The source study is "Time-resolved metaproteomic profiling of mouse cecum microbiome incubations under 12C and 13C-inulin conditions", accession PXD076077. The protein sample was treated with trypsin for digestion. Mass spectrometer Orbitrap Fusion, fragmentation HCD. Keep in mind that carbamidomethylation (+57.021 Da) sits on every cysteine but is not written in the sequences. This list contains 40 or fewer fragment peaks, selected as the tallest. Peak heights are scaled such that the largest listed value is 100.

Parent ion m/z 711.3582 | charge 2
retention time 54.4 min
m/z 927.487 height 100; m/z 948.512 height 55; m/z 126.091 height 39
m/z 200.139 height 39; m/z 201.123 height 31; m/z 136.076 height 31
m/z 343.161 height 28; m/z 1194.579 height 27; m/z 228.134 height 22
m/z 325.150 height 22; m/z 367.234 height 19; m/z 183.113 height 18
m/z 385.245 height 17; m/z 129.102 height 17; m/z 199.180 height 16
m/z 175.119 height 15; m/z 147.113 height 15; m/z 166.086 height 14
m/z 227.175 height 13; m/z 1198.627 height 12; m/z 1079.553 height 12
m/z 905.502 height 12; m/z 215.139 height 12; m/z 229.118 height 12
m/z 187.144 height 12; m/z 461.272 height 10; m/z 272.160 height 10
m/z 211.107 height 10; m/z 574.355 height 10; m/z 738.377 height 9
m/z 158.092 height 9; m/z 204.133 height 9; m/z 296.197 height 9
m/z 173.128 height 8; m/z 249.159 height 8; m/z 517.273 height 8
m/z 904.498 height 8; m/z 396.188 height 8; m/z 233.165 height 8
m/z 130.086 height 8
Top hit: NIDMPISEAIYR - 0.90
Modified residues: none | Formula: C62H100N16O20S | Mass error: -0.1 ppm | Explained intensity: 38% | Neutral mass: 1420.702 Da | Stretches of unproven order: N1-I2, P5-I6, S7-Y11
Fragment ions: Imm-Y (136.076), y1-NH3 (158.092), y1 (175.119), a2 (200.139), b2-NH3 (211.107), b2 (228.134), b3-H2O (325.150), b3 (343.161), y6 (738.377), y8 (948.512), y9 (1079.553), y10 (1194.579)